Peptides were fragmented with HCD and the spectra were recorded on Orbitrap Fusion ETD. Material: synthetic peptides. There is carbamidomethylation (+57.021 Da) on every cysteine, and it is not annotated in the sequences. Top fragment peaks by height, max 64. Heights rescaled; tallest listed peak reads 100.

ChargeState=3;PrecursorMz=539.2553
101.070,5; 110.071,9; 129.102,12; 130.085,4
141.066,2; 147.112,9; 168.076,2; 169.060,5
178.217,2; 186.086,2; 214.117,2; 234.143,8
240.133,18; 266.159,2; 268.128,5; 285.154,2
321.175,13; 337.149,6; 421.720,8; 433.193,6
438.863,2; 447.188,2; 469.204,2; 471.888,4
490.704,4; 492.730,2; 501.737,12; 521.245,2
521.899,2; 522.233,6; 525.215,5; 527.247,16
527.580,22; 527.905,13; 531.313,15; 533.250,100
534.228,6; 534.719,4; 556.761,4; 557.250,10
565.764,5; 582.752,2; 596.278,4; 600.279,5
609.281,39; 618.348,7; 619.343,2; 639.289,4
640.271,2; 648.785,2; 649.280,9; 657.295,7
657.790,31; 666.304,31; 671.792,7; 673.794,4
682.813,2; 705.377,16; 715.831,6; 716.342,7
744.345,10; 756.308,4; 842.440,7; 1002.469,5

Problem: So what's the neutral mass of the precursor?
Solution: 1614.744 Da, from (m/z − 1.00728) × 3.

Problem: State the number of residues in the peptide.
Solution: The peptide is 15 residues long.

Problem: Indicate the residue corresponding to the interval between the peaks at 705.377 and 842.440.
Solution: It works out to 137.063, which fits histidine (H) (residue mass 137.059).

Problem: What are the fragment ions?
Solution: 101.070 is a1 | 110.071 is imm H | 129.102 is y1-H2O | 130.085 is y1-NH3 | 147.112 is y1 | 168.076 is b2-H2O | 169.060 is b2-NH3 | 186.086 is b2 | 214.117 is int(VN) | 234.143 is y2 | 266.159 is y5++ | 268.128 is b3-NH3 | 285.154 is b3 | 321.175 is y3 | 421.720 is y8++ | 447.188 is b8-H2O++ | 469.204 is b5-NH3 | 490.704 is b9-H2O++ | 492.730 is y9-H2O++ | 501.737 is y9++ | 531.313 is y5 | 533.250 is prec-H2O+++ | 534.719 is b10-NH3++ | 556.761 is y10-H2O++ | 557.250 is y10-NH3++ | 565.764 is y10++ | 582.752 is b11-H2O++ | 596.278 is b6-H2O | 600.279 is y11-H2O++ | 609.281 is y11++ | 618.348 is y6 | 619.343 is y6 M+1 | 639.289 is b12-H2O++ | 657.295 is y12-H2O++ | 657.790 is y12-NH3++ | 666.304 is y12++ | 682.813 is b13-H2O++ | 705.377 is y7 | 715.831 is y13++ | 716.342 is y13++ M+1 | 744.345 is y14++ | 756.308 is b7-H2O | 842.440 is y8 | 1002.469 is y9

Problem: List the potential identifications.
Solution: QGVNSQCHSSPISSK (confidence 99%)

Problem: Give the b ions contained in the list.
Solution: b2 and b3.